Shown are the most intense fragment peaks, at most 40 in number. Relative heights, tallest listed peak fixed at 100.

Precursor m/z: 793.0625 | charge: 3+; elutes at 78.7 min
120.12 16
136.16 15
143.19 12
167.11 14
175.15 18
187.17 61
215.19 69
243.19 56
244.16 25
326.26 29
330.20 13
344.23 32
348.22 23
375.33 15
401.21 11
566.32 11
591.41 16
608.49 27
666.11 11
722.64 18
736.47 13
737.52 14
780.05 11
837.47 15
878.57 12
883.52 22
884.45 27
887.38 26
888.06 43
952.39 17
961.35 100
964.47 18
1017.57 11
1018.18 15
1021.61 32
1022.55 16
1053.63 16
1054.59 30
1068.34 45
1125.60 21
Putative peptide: IETLFTNDLDH(cam)GPYISETVR
Confidence: 85%
Runners-up: -
Calculated mass: 2376.1598 Da | Mass error: +2.5 ppm | Bond coverage: 13 of 19
What each peak is: 120.12 F immonium, 136.16 Y immonium, 175.15 y(1), 215.19 a(2), 243.19 b(2), 326.26 b(3)-H2O, 344.23 b(3), 375.33 y(3), 591.41 y(5), 608.49 y(10)²⁺, 666.11 y(11)²⁺, 722.64 y(12)²⁺, 780.05 y(13)²⁺, 878.57 y(15)-H2O²⁺, 887.38 y(15)²⁺, 961.35 y(16)²⁺, 964.47 y(8), 1017.57 y(17)²⁺, 1021.61 y(9), 1022.55 y(9)+i, 1068.34 y(18)²⁺

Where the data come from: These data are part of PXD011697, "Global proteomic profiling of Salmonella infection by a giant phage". This sample is of Salmonella phage SPN3US origin. Conditions of this sample: material: cells; medium: M9CA medium with glucose. Cleaved with trypsin. Spectrometer: Orbitrap Fusion Lumos. Fragment tolerance: 0.5 m/z.